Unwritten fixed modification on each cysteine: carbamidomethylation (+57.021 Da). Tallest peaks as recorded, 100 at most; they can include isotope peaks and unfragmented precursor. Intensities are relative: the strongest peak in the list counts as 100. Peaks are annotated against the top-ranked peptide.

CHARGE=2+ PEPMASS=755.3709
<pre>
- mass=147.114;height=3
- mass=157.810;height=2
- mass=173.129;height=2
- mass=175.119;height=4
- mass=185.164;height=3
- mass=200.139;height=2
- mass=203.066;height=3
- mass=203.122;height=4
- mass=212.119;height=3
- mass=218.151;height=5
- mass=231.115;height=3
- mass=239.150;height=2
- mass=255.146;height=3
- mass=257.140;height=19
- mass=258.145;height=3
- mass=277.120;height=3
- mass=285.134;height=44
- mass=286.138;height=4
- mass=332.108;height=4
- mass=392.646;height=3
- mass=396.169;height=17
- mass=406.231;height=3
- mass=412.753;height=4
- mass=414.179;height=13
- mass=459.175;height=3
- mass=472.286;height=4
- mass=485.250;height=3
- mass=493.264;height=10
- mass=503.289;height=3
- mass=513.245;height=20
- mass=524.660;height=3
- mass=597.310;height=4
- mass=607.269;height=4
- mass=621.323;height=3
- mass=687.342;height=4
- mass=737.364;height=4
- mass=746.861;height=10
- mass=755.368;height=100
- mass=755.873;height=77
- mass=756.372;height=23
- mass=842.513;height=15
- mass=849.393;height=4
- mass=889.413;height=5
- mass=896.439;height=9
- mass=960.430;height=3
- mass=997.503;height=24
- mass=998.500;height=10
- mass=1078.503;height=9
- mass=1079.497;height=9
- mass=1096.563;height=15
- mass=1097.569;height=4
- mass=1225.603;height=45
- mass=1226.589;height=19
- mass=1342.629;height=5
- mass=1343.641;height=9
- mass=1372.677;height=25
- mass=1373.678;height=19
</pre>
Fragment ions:
147.11 y1
200.14 y2-H2O
218.15 y2
257.14 a2
258.15 a2 iso1
277.12 int FE
285.13 b2
286.14 b2 iso1
396.17 b3-H2O
406.23 y4
414.18 b3
485.25 a4
493.26 y5
513.25 b4
621.32 y6
746.86 prec-NH3++
755.37 prec++
755.87 prec++ iso1
756.37 prec++ iso2
889.41 b7
896.44 y8
997.50 y9
998.50 y9 iso1
1096.56 y10
1097.57 y10 iso1
1225.60 y11
1372.68 y12
1373.68 y12 iso1
Sequence: HFEVTFQQSSTAK
Posterior probability: 0.99
Other possibilities: none in contention
Modifications: none
Elemental formula: C67H100N18O22
Theoretical neutral mass: 1508.7260 Da
Share of listed intensity explained: 79%
Protein match: Tumor protein p73 (TP73, O15350)
Observed mass: 1508.727 Da

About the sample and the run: Sample species: Homo sapiens. Method used for fragmentation: HCD.